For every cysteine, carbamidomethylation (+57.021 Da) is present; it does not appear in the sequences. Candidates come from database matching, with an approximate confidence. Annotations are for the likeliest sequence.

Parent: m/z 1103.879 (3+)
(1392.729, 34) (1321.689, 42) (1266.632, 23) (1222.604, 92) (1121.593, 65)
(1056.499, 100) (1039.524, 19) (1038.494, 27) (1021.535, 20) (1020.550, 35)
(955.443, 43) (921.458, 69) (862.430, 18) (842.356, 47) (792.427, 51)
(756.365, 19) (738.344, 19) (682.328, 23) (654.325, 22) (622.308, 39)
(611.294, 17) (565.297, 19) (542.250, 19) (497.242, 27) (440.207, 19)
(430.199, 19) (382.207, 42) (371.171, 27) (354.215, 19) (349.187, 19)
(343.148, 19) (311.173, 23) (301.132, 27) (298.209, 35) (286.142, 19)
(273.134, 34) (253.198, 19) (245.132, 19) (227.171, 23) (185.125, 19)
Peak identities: 565.297 is y5, 622.308 is y6 +G, 792.427 is y8 +GI, 921.458 is y9 +E, 1020.550 is y10 +V, 1121.593 is y11 +T, 1222.604 is y12 +T, 1321.689 is y13 +V, 1392.729 is y14 +A, 301.132 is b2 +HY, 497.242 is b4 +PV, 611.294 is b5 +N, 682.328 is b6 +A, 842.356 is b7 +C, 955.443 is b8 +L, 1056.499 is b9 +T, 1266.632 is b11 +PI, 1038.494 is b9-H2O, 273.134 is a2, 311.173 is int. PVN, 371.171 is int. PIC, 382.207 is int. PVNA
Leading candidate: HYPVNACLTPICSLYGAAVTTVEGIGSTTTR (0.99)
Modifications: only the fixed ones
Chemical formula: C143H229N39O47S2
Cleavages seen: 17 of 30
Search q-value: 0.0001
Protein: Aldehyde oxidase 1 (AOX1, P80456)
Residues: 68-98
Protein's organism: Oryctolagus cuniculus

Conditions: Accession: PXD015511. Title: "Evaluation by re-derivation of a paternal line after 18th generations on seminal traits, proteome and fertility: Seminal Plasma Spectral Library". The sample was obtained from Oryctolagus cuniculus. Experimental condition: strain: paternal line R; material: seminal plasma; extract: 1D SDS-PAGE gel slices, in-gel trypsin digest. The proteins had been digested by trypsin. Mass spectrometer used: TripleTOF 5600.